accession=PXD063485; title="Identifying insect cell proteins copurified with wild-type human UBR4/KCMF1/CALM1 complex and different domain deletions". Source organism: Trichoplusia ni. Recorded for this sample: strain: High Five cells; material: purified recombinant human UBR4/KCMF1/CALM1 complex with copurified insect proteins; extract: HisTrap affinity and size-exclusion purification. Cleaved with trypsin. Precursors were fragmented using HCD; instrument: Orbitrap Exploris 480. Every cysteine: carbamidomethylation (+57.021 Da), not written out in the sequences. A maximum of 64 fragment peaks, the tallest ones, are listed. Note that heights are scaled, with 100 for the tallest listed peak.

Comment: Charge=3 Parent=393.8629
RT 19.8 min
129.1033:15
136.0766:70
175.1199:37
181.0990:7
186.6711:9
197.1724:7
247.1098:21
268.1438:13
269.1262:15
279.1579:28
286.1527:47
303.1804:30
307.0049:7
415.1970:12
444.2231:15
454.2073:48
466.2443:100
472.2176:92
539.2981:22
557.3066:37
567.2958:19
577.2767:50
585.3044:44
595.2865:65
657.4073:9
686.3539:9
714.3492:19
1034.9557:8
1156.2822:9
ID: EREGLEYQR (very strong, 99%)
Formula: C49H78N16O18; Monoisotopic mass: 1178.5680 Da; Precursor error: -1.0 ppm; Bonds covered: 7 of 8; Protein match: SWI/SNF complex subunit SMARCC2 (LOC113499562, A0A7E5W5W6); Order taken from the database: E1-R2
Annotated peaks:
466.2443: y3
472.2176: b4
136.0766: imm Y
595.2865: y4
577.2767: y4-H2O
454.2073: b4-H2O
286.1527: b2
585.3044: b5
175.1199: y1
557.3066: a5
303.1804: y2
714.3492: b6
567.2958: b5-H2O
444.2231: a4
269.1262: b2-NH3
268.1438: b2-H2O
415.1970: b3
686.3539: a6